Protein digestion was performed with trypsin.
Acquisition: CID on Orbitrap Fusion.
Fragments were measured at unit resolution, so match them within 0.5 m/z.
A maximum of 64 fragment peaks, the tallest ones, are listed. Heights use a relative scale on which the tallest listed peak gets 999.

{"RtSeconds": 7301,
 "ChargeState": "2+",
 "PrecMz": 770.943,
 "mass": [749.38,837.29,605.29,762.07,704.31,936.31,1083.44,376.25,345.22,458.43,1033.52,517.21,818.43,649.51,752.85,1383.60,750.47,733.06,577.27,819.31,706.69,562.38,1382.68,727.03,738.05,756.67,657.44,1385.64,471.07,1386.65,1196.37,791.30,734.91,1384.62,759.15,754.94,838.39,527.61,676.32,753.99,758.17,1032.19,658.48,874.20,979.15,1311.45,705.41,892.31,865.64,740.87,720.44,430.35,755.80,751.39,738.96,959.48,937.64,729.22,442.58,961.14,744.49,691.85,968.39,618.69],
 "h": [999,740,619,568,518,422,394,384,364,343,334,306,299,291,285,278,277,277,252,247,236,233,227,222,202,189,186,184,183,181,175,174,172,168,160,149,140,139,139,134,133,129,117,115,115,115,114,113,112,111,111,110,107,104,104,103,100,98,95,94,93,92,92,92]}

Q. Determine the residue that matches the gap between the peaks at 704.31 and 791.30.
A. Taking the difference yields 86.99, in agreement with serine (S), residue mass 87.03.

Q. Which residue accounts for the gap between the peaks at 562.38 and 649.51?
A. The step is 87.13; serine (S) has residue mass 87.03 and matches it.

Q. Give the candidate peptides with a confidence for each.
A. [+229.1629]-DLFVSTSWK[+229.1629] [secure]

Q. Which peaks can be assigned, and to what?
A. 345.22 b1; 376.25 y1; 430.35 a2; 458.43 b2; 562.38 y2; 577.27 a3; 605.29 b3; 649.51 y3; 704.31 b4; 705.41 b4 iso1; 762.07 parent-18^2; 791.30 b5; 837.29 y5; 838.39 y5 iso1; 892.31 b6; 936.31 y6; 1083.44 y7

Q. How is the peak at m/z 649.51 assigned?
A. The ion y3 accounts for m/z 649.51: the last 3 residues (SWK), charge 1+.